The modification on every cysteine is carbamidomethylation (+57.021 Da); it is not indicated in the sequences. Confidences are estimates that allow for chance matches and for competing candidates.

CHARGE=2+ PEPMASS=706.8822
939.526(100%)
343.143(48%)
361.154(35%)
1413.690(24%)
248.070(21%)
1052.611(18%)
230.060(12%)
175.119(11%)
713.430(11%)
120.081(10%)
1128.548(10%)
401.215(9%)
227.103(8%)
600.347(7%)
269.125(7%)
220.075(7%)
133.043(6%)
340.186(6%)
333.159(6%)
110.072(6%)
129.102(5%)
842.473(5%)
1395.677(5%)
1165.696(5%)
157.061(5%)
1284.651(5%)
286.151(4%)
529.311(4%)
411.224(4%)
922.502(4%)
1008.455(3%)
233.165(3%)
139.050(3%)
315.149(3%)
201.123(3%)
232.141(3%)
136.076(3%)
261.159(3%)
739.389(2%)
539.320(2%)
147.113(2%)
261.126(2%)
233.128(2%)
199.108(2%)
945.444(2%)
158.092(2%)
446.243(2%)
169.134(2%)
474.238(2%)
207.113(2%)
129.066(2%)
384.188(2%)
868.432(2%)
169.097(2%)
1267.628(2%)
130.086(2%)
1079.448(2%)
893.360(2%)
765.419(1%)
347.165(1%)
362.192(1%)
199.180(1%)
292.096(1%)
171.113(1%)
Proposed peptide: CSILPEIAKPER - 0.99
Mods: only the fixed ones
Molecular formula: C61H105N17O19S
Explained intensity: 73%
Bonds covered: 9 of 11
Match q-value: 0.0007
Precursor neutral mass: 1411.750 Da
Termini: one end was not made by the enzyme
What each peak is:
939.526(100%) "y8"
343.143(48%) "b3-H2O"
361.154(35%) "b3"
1413.690(24%) "n/a"
248.070(21%) "b2"
1052.611(18%) "y9"
230.060(12%) "b2-H2O"
175.119(11%) "y1"
713.430(11%) "y6"
120.081(10%) "n/a"
1128.548(10%) "n/a"
401.215(9%) "y3"
227.103(8%) "PE internal"
600.347(7%) "y5"
269.125(7%) "n/a"
220.075(7%) "a2"
133.043(6%) "a1"
340.186(6%) "LPE internal"
333.159(6%) "a3"
110.072(6%) "n/a"
129.102(5%) "n/a"
842.473(5%) "y7"
1395.677(5%) "n/a"
1165.696(5%) "y10"
157.061(5%) "n/a"
1284.651(5%) "n/a"
286.151(4%) "y2-H2O"
529.311(4%) "y4"
411.224(4%) "PEIA internal"
922.502(4%) "y8-NH3"
1008.455(3%) "n/a"
233.165(3%) "n/a"
139.050(3%) "n/a"
315.149(3%) "n/a"
201.123(3%) "SI internal"
232.141(3%) "n/a"
136.076(3%) "n/a"
261.159(3%) "n/a"
739.389(2%) "n/a"
539.320(2%) "PEIAK internal"
147.113(2%) "n/a"
261.126(2%) "n/a"
233.128(2%) "n/a"
199.108(2%) "PE-CO internal"
945.444(2%) "n/a"
158.092(2%) "y1-NH3"
446.243(2%) "a4"
169.134(2%) "n/a"
474.238(2%) "b4"
207.113(2%) "n/a"
129.066(2%) "n/a"
384.188(2%) "y3-NH3"
868.432(2%) "n/a"
169.097(2%) "n/a"
1267.628(2%) "n/a"
130.086(2%) "n/a"
1079.448(2%) "n/a"
893.360(2%) "n/a"
765.419(1%) "n/a"
347.165(1%) "n/a"
362.192(1%) "n/a"
199.180(1%) "n/a"
292.096(1%) "n/a"
171.113(1%) "n/a"

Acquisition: Species in the dataset: Spodoptera frugiperda and Trichoplusia ni. Recorded for this sample: strain: Sf21; material: cells; extract: tryptic peptides, high pH reversed-phase prefractionated; method: MaxQuant Andromeda peak list, HCD FTMS. For digestion, trypsin was used. These are deconvoluted peaks, so an ion of higher charge, the precursor included, can appear at its 1+ m/z.